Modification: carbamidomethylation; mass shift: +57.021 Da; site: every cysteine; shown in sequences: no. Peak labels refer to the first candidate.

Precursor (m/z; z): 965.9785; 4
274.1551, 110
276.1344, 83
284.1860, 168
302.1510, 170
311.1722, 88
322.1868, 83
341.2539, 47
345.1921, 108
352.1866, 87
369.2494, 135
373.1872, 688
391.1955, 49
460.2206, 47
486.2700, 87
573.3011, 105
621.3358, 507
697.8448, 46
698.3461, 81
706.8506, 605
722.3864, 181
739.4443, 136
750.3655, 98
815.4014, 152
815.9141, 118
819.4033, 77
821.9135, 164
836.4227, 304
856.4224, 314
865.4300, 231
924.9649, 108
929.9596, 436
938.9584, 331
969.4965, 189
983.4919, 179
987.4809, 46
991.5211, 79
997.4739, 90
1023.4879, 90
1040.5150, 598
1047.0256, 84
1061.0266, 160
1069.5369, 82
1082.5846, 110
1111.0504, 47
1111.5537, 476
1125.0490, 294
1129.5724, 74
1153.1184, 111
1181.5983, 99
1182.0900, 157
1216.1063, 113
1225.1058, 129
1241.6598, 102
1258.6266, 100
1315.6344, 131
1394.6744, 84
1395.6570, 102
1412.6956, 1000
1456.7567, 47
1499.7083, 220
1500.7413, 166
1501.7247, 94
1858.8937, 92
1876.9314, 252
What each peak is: 322.1868 (y2 +FR); 621.3358 (y5 +PTT); 311.1722 (y5++); 722.3864 (y6 +T); 836.4227 (y7 +N); 983.4919 (y8 +F); 1040.5150 (y9 +G); 1111.5537 (y10 +A); 1258.6266 (y11 +F); 1315.6344 (y12 +G); 1412.6956 (y13 +P); 706.8506 (y13++); 1499.7083 (y14 +S); 750.3655 (y14++); 369.2494 (b4); 991.5211 (b10); 1241.6598 (b12 +HL); 1456.7567 (b15 +GSA); 821.9135 (b17++ +GE); 865.4300 (b18++ +S); 1876.9314 (b19 +F); 938.9584 (b19++); 987.4809 (b20++ +P); 1061.0266 (b21++ +F); 1125.0490 (b22++ +Q); 1181.5983 (b23++ +L); 1225.1058 (b24++ +S); 819.4033 (y7-NH3); 1023.4879 (y9-NH3); 1394.6744 (y13-H2O); 1395.6570 (y13-NH3); 697.8448 (y13-H2O++); 698.3461 (y13-NH3++); 856.4224 (b18-H2O++); 1858.8937 (b19-H2O); 929.9596 (b19-H2O++); 1216.1063 (b24-H2O++); 341.2539 (a4); 276.1344 (internal-FQ); 302.1510 (internal-PGF); 373.1872 (internal-PFQ); 460.2206 (internal-FNTP); 486.2700 (internal-PFQL); 573.3011 (internal-PFQLS); 1182.0900 (b23++ isotope)
Proposed peptide: IAALLDEGHAHLGSAGESFPFQLSPGFAGFNTPTTFR - confident
Mods: none
Calculated monoisotopic mass: 3859.8958 Da
Matched intensity: 82%
Bond coverage: 21 of 36
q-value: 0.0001
Protein's organism: Myxococcus xanthus

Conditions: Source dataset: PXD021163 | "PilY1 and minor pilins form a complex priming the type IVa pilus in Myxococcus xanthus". The sample was prepared from Myxococcus xanthus DK 1622. Experimental condition: strain: DK1622 derivative. The peptides come from proteins digested with trypsin. Tandem mass spectra were obtained on Q Exactive.